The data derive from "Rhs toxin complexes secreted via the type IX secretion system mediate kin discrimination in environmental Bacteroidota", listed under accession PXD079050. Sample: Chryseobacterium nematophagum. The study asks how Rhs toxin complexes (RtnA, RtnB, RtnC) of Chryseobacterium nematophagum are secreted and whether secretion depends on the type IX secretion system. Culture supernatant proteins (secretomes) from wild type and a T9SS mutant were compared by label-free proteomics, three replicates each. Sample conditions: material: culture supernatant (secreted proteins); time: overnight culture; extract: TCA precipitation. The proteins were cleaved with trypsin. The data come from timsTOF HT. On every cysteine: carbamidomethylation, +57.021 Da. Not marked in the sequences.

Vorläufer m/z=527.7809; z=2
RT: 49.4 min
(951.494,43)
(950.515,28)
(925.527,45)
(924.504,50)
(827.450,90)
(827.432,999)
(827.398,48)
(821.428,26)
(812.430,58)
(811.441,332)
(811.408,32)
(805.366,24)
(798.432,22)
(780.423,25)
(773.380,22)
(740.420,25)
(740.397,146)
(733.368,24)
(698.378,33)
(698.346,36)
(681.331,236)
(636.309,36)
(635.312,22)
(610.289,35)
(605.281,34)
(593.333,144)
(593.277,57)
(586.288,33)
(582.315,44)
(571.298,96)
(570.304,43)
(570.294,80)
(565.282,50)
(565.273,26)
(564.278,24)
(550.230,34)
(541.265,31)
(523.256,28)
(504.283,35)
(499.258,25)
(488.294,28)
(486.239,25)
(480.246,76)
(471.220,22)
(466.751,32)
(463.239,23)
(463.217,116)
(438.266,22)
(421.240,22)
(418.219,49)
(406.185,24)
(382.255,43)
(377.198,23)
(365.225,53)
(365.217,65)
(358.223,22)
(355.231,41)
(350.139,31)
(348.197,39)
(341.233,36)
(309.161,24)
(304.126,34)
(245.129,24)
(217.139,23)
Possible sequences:
1. NISFLDFAK | very high
Calculated monoisotopic mass: 1053.5495 Da | Bonds covered: 5 of 8 | Protein's organism: Chryseobacterium nematophagum | Measured neutral mass: 1053.547 Da
Explained peaks:
365.217 y3+
480.246 y4+
593.333 y5+
740.397 y6+
827.432 y7+
348.197 y3-NH3+
463.217 y4-NH3+
523.256 internal FLDF